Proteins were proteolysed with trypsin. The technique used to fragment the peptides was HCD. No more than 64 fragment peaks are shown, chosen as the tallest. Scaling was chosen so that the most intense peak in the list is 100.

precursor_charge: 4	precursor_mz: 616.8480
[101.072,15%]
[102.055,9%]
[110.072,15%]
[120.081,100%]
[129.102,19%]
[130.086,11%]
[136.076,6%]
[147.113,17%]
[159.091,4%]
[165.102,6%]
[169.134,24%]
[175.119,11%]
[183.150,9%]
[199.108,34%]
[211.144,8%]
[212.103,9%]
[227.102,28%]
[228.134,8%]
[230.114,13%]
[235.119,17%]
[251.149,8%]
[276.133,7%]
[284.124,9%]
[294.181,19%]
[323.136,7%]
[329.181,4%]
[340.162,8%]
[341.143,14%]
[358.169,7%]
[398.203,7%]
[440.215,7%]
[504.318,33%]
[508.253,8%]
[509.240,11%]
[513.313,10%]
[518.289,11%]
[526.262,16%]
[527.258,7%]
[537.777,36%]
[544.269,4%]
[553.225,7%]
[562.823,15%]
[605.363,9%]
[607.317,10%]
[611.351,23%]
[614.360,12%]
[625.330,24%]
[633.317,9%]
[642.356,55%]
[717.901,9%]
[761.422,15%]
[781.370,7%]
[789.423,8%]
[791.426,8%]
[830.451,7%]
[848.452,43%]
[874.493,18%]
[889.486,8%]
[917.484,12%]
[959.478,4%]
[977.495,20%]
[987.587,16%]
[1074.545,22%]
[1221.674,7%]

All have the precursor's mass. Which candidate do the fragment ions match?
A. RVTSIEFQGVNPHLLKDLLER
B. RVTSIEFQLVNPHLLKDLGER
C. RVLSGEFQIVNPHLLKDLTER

Option C.

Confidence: 0.99
Peak labels:
mz,ion
175.119,y1
518.289,y4
633.317,y5
761.422,y6
874.493,y7
987.587,y8
562.823,y9(2+)
1221.674,y10
611.351,y10(2+)
717.901,y12(2+)
513.313,b5
642.356,b6
789.423,b7
917.484,b8
120.081,b2-17(2+)
625.330,b6-17
614.360,a6
889.486,a8
101.072,Q immonium
102.055,E immonium
110.072,H immonium